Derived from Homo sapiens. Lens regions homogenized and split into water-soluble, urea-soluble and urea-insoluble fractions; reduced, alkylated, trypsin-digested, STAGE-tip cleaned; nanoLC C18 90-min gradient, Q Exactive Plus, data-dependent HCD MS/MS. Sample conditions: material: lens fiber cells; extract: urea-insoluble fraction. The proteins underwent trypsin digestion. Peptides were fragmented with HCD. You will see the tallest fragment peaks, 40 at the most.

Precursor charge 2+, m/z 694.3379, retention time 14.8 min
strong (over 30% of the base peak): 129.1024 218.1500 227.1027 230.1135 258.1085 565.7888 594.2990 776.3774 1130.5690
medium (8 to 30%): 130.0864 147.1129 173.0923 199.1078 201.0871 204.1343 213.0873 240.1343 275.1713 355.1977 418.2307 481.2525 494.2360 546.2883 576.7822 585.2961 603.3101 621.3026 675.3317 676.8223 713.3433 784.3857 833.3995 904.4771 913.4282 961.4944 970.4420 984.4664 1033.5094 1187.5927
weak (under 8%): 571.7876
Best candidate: (cam)-AEPEKTEGAAEAK (prob. 55%); else AE(cam)PEKTEGAAEAK (prob. 10%); else something else (prob. 35%)
What each peak is, taking the likeliest candidate: y1-H2O at 129.1024, y1-NH3 at 130.0864, y1 at 147.1129, int(AE-CO) at 173.0923, int(EP-CO) at 199.1078, int(AE) at 201.0871, y2 at 218.1500, int(EP) at 227.1027, a2 at 230.1135, b2 at 258.1085, int(PEK) at 355.1977, y4 at 418.2307, y6 at 546.2883, y11 2+ at 565.7888, y12-H2O 2+ at 621.3026, y7 at 675.3317, b6 at 713.3433, y8 at 776.3774, y9 at 904.4771, b9 at 970.4420, y10 at 1033.5094, y11 at 1130.5690